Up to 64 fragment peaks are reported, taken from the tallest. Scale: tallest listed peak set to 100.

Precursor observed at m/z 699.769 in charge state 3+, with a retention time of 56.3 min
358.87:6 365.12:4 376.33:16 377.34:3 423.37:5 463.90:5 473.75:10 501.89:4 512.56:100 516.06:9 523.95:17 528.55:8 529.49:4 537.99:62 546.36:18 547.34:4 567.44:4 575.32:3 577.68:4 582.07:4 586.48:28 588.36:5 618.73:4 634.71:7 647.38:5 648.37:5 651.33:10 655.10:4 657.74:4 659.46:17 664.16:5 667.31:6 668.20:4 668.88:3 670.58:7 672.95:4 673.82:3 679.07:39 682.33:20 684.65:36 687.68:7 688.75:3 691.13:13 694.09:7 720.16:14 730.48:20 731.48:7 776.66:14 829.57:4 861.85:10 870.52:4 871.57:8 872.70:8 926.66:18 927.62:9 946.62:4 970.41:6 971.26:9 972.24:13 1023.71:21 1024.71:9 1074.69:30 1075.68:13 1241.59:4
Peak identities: 376.33 [y1], 546.36 [y2], 659.46 [y3], 730.48 [y4], 829.57 [y5], 926.66 [y6], 463.90 [y6++], 1023.71 [y7], 512.56 [y7++], 358.87 [b2++], 423.37 [b3++], 946.62 [b4], 473.75 [b4++], 1074.69 [b5], 537.99 [b5++], 586.48 [b6++], 684.65 [b8++], 720.16 [b9++], 776.66 [b10++], 861.85 [b11++], 377.34 [y1 isotope], 547.34 [y2 isotope], 731.48 [y4 isotope], 927.62 [y6 isotope], 1024.71 [y7 isotope], 1075.68 [b5 isotope]
ID: (+229.16)-K(+229.16)EETQPPVALK(+42.01)K(+229.16)
Estimated probability: 99%
PTMs: a TMT 6/10/11-plex tag on the N-terminus, a TMT 6/10/11-plex tag on K1, acetylation on K11 and a TMT 6/10/11-plex tag on K12
Molecular formula: C87[13C]12H168N19[15N]3O26
Intensity explained: 63%
Cleavages seen: 10 of 11
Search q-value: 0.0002
From protein: SERPINE1 mRNA-binding protein 1 (SERBP1, Q8NC51)
Neutral mass: 2096.285 Da
Residues whose order the peaks leave open: K1-E2

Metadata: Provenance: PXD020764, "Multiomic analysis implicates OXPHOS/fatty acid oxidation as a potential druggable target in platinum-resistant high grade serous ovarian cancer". The sample analysed here came from Homo sapiens. Recorded for this sample: material: cells; health: high grade serous ovarian cancer; extract: acetyl-lysine peptide enrichment (acetylome); multiplexed conditions: cell line pairs (platinum-sensitive and resistant), carboplatin 8 h, 24 h or vehicle, plus bridge channel. Enzyme: trypsin. The instrument in this experiment was Orbitrap Fusion; ions were fragmented by CID. Fragment m/z values are accurate only to about 0.5.